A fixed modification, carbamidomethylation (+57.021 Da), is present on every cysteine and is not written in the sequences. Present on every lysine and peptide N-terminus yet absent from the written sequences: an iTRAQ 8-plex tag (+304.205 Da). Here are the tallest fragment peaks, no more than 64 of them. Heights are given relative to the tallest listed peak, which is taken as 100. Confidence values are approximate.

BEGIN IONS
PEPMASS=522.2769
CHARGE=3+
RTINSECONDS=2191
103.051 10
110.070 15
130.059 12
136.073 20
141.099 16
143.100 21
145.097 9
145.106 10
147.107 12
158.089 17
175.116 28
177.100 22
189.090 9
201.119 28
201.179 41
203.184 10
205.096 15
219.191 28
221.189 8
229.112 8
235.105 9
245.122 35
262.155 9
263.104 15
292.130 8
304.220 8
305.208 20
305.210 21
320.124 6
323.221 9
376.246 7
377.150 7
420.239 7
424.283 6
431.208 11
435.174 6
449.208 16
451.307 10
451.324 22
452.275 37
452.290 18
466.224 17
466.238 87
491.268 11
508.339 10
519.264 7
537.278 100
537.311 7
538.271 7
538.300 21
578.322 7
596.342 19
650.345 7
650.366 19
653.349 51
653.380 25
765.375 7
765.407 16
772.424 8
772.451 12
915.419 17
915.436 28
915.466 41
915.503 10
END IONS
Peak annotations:
y1 175.116
y2 262.155
y4 466.238
y5 537.278
y6 650.366
y7 765.375
b1 452.275
b3 596.342
b4 653.349
b6 915.466
y2-NH3 245.122
y4-NH3 449.208
y5-H2O 519.264
b3-H2O 578.322
a1 424.283
int. GF 205.096
int. FS 235.105
int. FD 263.104
int. GFS 292.130
int. GFD 320.124
intact tag 305.210
Top hit: FSGGFDIAGFSR
Confidence in the match: high, 99%
PTMs: only the fixed ones | Molecular formula: C65[13C]7H105N18[15N]O20 | Theoretical neutral mass: 1563.7988 Da | Share of listed intensity explained: 47% | Bond coverage: 9 of 11 | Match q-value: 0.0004 | Protein: Uncharacterized protein (Ahy_A04g020840, A0A445DIP1) | Location: 59-70 | Taxon: Arachis hypogaea | Order not shown by the fragments: S2-G3, G9-F10

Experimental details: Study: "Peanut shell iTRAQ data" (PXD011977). Organism: Arachis hypogaea. Experimental condition: run type: fraction series; material: shell; extract: high-pH reversed-phase peptide fraction; itraq channels: mixed treatment conditions. Cleaved with trypsin. The measurements were made on TripleTOF 5600.